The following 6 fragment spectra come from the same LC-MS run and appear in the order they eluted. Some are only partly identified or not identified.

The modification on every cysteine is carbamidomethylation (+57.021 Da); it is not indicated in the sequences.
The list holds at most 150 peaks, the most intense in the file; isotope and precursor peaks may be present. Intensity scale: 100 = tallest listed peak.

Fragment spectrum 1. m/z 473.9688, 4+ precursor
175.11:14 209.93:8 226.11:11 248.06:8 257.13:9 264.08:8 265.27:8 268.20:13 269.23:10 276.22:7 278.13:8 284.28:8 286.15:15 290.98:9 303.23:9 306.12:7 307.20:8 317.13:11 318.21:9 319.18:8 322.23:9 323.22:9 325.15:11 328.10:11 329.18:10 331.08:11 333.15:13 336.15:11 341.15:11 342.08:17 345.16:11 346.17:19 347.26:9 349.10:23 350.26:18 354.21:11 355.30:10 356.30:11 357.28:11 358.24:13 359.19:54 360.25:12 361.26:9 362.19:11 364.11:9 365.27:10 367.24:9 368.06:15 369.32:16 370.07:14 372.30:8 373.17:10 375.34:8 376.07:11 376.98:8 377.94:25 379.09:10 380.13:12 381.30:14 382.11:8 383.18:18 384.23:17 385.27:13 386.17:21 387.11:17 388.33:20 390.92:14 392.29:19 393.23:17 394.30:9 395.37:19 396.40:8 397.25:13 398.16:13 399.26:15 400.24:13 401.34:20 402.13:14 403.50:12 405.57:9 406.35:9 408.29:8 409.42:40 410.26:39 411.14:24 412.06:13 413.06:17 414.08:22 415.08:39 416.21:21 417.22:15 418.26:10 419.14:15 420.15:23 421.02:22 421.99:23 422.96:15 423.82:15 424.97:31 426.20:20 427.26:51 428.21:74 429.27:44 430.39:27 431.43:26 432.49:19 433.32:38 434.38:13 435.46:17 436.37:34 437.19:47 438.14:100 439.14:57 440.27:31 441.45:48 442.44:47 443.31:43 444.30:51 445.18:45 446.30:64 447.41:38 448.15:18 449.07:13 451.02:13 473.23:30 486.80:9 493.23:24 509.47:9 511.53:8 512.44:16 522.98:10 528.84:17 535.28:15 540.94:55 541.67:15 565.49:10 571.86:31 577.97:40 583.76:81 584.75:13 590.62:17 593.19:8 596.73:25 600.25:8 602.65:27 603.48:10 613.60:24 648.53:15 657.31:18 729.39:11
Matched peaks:
- 175.11: y_1
- 349.10: y_3
- 436.37: y_4
- 493.23: y_5
- 583.76: y_17^3+
Top candidate: SGQSSRGERHGSSSGSSSR
How sure: 90%
PTMs: none

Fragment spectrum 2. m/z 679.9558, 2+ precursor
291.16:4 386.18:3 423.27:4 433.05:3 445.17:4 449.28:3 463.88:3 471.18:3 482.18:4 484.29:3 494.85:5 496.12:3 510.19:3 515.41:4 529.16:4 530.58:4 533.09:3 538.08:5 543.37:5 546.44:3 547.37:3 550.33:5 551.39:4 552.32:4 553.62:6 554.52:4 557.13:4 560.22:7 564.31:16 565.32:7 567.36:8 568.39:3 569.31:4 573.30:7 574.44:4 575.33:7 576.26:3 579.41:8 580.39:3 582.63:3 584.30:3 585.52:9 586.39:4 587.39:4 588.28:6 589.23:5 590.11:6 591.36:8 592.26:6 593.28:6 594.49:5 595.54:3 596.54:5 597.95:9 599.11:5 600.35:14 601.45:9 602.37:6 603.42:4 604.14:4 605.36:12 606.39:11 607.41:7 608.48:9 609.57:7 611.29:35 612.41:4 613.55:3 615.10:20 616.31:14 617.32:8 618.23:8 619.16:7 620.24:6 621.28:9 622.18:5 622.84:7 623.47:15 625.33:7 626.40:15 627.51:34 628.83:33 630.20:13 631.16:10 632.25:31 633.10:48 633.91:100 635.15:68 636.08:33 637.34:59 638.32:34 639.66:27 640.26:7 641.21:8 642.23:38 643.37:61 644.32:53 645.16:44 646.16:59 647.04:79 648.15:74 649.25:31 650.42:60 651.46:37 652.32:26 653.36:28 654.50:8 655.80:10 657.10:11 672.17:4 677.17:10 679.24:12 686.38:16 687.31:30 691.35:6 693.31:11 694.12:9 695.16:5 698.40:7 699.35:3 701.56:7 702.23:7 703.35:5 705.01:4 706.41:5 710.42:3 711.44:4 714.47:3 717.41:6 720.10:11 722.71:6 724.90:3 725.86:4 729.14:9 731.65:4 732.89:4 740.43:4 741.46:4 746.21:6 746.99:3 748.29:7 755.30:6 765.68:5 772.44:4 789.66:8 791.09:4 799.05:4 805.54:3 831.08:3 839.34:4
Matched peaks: no ion series assigned
Top candidate: unidentified

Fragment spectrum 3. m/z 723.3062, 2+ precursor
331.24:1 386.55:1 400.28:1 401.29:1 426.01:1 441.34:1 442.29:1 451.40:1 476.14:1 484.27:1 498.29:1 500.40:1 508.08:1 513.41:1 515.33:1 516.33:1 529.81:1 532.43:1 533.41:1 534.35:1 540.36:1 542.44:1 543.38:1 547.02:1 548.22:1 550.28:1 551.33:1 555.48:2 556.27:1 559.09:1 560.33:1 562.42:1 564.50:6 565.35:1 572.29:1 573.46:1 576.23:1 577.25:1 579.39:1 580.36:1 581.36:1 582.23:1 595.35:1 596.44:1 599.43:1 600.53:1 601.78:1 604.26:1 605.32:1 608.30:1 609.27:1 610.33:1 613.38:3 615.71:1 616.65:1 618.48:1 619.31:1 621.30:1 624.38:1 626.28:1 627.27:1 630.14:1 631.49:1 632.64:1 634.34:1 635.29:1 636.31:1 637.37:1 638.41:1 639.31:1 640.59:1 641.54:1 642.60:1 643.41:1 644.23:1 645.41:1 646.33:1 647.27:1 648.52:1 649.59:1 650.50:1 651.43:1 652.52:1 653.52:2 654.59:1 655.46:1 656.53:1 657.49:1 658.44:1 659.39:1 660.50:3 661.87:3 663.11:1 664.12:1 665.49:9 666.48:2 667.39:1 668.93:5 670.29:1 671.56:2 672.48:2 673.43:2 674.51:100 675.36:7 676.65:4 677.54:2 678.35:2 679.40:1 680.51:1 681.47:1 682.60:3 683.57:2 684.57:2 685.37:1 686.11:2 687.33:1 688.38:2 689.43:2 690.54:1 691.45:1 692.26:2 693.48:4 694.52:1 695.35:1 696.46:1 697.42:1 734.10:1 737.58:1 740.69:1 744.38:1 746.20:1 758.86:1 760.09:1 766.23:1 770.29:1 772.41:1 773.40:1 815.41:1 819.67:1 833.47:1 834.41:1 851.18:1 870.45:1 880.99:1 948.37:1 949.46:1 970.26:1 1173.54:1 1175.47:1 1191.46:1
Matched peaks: no ion series assigned
Top candidate: unassigned

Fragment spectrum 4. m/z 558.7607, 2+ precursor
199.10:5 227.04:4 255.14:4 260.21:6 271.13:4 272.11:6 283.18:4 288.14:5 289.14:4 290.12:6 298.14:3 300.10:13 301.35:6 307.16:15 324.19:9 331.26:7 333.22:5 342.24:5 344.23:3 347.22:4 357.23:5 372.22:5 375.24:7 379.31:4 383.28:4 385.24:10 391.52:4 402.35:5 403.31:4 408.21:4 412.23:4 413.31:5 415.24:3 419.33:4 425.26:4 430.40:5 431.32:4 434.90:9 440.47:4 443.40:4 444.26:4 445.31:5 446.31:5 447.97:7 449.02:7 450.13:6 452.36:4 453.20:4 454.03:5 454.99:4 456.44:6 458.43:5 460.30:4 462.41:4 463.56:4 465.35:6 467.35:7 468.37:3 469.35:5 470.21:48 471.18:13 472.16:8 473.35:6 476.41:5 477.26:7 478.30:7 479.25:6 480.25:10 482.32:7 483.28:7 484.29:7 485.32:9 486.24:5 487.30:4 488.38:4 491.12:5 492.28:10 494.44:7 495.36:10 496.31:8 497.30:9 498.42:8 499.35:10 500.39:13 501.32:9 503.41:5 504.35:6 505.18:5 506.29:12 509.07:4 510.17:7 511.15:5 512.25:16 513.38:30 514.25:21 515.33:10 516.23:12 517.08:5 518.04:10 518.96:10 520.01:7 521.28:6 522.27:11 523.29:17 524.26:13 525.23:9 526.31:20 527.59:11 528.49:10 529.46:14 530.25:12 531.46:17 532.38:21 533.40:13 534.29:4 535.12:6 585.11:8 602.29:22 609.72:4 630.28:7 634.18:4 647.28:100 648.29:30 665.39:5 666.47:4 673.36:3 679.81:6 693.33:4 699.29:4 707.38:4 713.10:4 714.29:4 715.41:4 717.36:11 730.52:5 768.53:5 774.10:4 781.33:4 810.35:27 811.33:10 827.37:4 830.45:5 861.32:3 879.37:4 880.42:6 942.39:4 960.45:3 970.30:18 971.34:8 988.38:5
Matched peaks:
- 290.12: y_2-17
- 307.16: y_2
- 375.24: a_3
- 385.24: b_3-18
- 453.20: y_3-17
- 470.21: y_3
- 471.18: y_3 isotope
- 532.38: b_4
- 630.28: b_5-17
- 647.28: b_5
- 648.29: b_5 isotope
- 810.35: b_6
- 811.33: b_6 isotope
- 861.32: y_6
- 960.45: y_7
- 970.30: b_7
- 971.34: b_7 isotope
Top candidate: RVFEDYCK
How sure: 85%
PTMs: only the fixed ones

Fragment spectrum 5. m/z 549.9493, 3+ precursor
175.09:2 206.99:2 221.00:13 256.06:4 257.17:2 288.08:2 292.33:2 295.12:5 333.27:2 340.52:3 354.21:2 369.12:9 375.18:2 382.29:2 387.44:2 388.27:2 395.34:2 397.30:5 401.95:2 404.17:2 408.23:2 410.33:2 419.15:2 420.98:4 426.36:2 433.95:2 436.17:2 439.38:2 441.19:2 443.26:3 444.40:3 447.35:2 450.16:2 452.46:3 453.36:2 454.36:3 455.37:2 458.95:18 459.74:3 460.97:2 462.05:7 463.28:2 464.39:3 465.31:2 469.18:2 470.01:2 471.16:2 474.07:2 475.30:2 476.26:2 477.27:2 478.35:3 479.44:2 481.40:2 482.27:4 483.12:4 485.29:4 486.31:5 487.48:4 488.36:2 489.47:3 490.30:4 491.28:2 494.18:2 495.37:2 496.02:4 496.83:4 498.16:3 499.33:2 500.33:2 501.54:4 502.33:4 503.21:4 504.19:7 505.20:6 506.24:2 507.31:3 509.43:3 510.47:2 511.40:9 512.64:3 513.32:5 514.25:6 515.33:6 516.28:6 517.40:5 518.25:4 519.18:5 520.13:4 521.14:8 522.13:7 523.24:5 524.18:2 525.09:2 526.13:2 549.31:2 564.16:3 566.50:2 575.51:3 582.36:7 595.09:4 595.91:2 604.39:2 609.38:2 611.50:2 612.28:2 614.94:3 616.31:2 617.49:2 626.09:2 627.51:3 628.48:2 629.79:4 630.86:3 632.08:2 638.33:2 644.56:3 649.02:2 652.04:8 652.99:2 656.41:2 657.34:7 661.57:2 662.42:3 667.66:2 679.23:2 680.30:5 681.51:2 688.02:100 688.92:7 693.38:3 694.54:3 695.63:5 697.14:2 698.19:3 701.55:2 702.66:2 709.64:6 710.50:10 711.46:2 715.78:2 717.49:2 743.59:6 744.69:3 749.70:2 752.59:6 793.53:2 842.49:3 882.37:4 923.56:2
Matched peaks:
- 458.95: y_12^3+
- 511.40: y_9^2+
- 680.30: y_6
- 688.02: y_12^2+
Top candidate: GSEPQQVELPHEVAK
How sure: 85%
PTMs: none

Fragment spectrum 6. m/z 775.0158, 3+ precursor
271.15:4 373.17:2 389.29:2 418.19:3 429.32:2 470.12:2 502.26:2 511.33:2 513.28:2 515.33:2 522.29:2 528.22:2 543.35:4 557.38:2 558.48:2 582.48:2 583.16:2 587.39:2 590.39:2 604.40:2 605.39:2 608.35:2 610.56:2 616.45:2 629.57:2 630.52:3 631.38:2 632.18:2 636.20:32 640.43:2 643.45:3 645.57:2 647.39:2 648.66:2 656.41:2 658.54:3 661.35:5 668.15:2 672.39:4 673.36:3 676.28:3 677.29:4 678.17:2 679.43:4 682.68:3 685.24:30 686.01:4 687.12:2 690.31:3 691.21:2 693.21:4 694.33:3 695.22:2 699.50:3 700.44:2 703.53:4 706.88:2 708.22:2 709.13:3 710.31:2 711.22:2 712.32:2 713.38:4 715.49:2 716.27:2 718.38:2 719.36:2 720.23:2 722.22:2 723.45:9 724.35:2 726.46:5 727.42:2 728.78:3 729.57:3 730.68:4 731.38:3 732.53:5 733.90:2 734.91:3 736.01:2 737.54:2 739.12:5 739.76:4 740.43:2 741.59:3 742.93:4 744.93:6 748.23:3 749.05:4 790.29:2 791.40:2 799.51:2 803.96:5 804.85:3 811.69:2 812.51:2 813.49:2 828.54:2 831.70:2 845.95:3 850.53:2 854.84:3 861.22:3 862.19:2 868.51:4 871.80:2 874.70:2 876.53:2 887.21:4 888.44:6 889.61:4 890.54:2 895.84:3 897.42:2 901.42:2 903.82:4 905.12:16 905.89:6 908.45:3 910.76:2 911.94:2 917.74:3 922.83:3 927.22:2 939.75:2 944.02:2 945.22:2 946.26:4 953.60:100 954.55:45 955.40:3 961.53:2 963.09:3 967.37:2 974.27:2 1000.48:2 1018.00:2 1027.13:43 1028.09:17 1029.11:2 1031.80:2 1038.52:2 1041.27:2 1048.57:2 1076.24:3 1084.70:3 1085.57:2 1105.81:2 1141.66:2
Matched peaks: no ion series assigned
Top candidate: not identified

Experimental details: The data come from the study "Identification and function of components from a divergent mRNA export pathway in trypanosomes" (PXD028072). The sample was sourced from Trypanosoma cruzi Dm28c. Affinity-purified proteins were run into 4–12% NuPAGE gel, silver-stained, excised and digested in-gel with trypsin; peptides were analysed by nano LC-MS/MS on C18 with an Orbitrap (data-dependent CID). Proteins were cut into peptides with trypsin. Analysis was carried out on LTQ Orbitrap XL ETD. Fragment masses are of low resolution, good to about 0.5 m/z.